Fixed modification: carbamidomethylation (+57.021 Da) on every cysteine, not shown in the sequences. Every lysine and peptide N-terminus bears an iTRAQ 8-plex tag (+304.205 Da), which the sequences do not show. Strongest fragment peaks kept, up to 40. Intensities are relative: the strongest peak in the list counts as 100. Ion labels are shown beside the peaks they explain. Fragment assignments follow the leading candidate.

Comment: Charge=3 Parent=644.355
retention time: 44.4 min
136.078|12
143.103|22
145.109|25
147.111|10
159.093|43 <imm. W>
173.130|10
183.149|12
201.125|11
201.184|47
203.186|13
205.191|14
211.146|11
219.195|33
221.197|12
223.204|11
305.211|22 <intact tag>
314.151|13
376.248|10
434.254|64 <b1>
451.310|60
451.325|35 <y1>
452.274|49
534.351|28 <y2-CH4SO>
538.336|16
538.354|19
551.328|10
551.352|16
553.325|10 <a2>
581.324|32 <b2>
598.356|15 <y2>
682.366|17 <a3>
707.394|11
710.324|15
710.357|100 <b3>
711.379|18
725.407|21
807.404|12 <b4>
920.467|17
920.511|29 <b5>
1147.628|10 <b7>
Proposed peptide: EFEPLLNWM[+15.9949]K (prob. 99%)
Chemical formula: C76[13C]14H139N19[15N]2O23S
Intensity explained: 45%
Bonds covered: 8 of 9
Protein: Histidine kinase/HSP90-like ATPase domain-containing protein (HSP90B1, A0ABI7Y6C6)
Measured neutral mass: 1930.043 Da

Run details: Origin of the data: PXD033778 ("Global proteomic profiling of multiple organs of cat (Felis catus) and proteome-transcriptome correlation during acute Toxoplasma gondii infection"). The biological material was derived from Felis catus. Experimental condition: time: 7 days post-infection. Protease for the digest: trypsin. Spectra from TripleTOF 5600.